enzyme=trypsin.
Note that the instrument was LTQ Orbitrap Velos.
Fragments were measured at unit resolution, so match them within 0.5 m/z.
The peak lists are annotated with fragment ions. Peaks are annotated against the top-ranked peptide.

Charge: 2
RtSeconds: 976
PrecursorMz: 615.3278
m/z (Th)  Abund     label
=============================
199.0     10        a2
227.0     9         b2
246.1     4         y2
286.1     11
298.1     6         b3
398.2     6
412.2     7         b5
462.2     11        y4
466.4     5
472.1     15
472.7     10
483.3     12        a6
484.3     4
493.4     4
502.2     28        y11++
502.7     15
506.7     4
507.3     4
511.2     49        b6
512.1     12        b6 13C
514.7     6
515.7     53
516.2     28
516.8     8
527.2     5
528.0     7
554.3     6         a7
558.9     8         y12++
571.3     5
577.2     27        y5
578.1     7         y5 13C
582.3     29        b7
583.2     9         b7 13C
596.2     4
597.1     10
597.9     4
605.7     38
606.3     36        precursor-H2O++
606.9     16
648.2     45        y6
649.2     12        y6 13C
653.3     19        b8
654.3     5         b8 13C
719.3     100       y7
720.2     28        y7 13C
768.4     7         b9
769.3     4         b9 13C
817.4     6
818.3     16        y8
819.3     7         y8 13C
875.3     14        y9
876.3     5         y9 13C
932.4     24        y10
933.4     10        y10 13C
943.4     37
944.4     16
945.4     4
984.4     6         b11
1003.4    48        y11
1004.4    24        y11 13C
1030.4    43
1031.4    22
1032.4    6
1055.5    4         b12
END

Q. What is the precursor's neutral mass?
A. Taking the proton mass 1.00728 off the m/z and then multiplying by 2 gives 1228.641 Da.

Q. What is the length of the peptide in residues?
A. It has 13 residues.

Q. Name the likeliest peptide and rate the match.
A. LLAGGVAADSEAR
Confidence: 99%

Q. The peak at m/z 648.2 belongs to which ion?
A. That's y6 at m/z 648.2, in other words the last 6 residues (ADSEAR), charge 1+.

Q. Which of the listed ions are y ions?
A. y2, y4, y5, y6, y7, y8, y9, y10, y11 and y12.

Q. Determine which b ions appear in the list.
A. b2, b3, b5, b6, b7, b8, b9, b11 and b12.